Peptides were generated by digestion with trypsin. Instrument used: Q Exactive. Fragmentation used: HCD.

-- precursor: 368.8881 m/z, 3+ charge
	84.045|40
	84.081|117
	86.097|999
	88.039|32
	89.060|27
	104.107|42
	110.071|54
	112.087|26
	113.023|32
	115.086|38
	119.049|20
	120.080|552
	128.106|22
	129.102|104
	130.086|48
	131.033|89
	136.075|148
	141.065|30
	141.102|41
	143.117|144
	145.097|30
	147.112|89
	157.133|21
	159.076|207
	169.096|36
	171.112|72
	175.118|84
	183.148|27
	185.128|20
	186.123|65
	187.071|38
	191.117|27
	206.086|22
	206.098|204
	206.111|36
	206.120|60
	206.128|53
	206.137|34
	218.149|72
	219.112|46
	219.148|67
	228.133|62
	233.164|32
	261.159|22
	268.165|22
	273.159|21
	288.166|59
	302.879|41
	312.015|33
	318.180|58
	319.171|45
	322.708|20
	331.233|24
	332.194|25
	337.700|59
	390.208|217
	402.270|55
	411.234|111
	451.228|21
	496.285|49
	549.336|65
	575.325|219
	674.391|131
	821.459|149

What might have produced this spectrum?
{"IGLFVK(cam)AGSR": "90%"}

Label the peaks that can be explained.
immonium L/I (86.10), immonium R-NH3 (112.09), immonium F (120.08), a_2 (143.12), b_2 (171.11), y_1 (175.12), internal-LF-CO (233.16), internal-LF (261.16), y_5 2+ (288.17), internal-GLF (318.18), y_3 (319.17), y_6 2+ (337.70), y_4 (390.21), y_7 2+ (411.23), y_9 2+ (496.29), y_5 (575.33), y_6 (674.39), y_7 (821.46)

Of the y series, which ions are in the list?
y1, y3, y4, y5, y6, y7 and y9.